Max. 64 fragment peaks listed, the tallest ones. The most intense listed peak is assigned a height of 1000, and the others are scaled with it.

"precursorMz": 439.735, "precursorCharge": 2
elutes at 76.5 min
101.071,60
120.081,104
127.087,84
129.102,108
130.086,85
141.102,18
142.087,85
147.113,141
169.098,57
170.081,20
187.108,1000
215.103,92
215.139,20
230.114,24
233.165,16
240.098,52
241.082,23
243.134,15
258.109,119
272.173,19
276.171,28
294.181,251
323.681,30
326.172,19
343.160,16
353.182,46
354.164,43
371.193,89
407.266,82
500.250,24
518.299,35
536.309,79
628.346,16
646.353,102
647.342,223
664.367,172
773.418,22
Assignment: DVQEIFK, 0.99
Modifications: none
Monoisotopic mass: 877.4545 Da
Intensity explained: 87%
Bond coverage: 5 of 6
Neutral mass: 877.455 Da
Residues the ladder does not order: D1-V2
What each peak is: 147.113 y1, 294.181 y2, 407.266 y3, 536.309 y4, 664.367 y5, 215.103 b2, 343.160 b3, 129.102 y1-H2O, 130.086 y1-NH3, 276.171 y2-H2O, 518.299 y4-H2O, 646.353 y5-H2O, 647.342 y5-NH3, 323.681 y5-H2O++, 187.108 a2, 215.139 internal-EI-CO, 230.114 internal-QE-CO, 240.098 internal-QE-H2O, 243.134 internal-EI, 258.109 internal-QE, 353.182 internal-QEI-H2O, 371.193 internal-QEI, 101.071 Imm-Q, 120.081 Imm-F

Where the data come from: The peptides result from digestion with trypsin. The mass spectrometer used for acquisition was Q Exactive.